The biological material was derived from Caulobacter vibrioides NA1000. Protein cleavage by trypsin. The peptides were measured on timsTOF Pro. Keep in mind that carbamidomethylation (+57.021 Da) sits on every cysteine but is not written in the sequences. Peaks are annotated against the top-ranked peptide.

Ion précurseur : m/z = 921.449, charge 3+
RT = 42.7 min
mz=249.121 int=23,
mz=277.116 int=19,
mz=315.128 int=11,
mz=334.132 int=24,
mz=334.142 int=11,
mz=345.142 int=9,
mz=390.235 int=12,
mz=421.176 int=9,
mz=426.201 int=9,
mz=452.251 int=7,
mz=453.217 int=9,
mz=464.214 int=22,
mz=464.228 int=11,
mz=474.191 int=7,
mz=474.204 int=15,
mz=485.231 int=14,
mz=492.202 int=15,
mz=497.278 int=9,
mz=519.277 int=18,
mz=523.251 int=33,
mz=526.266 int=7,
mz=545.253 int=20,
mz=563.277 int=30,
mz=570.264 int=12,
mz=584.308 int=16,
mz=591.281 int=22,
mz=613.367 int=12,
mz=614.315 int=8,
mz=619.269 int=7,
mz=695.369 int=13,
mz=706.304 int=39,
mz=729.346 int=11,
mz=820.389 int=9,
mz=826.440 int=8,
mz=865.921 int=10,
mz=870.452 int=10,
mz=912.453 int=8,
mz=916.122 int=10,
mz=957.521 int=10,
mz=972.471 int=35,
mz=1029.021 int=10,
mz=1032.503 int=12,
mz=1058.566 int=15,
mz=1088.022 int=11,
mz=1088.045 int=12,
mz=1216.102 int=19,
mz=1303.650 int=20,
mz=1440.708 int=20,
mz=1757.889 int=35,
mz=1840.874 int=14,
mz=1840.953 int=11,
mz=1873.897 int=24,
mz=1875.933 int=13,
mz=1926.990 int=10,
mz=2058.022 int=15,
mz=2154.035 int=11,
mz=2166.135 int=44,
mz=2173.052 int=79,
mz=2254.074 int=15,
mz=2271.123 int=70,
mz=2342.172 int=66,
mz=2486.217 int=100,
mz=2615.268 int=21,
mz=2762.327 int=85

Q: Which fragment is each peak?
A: 2486.22 (y25), 2762.33 (prec), 2271.12 (y22), 2342.17 (y23), 706.30 (b7), 1757.89 (y17), 972.47 (y19++), 249.12 (a2), 591.28 (b6), 464.21 (a5), 2615.27 (y26), 1303.65 (y13), 1440.71 (y14), 277.12 (b2), 519.28 (y5), 492.20 (b5), 2254.07 (y22-NH3), 474.20 (b5-H2O), 390.24 (y4), 1032.50 (y10), 2154.04 (y21-H2O), 334.14 (b3), 1029.02 (y20++), 865.92 (b17++), 870.45 (y17-H2O++), 421.18 (b4), 345.14 (int. EGSA)

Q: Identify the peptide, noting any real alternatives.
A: FEGSAVDLADGFIHLSAGEQAQETAAK (99%)
Likely co-fragmented peptide: ADQLGVSITAWSPLAQGK [z=2] - 315.13 (b3), 584.31 (b6), 613.37 (y6), 957.52 (y9), 1058.57 (y10)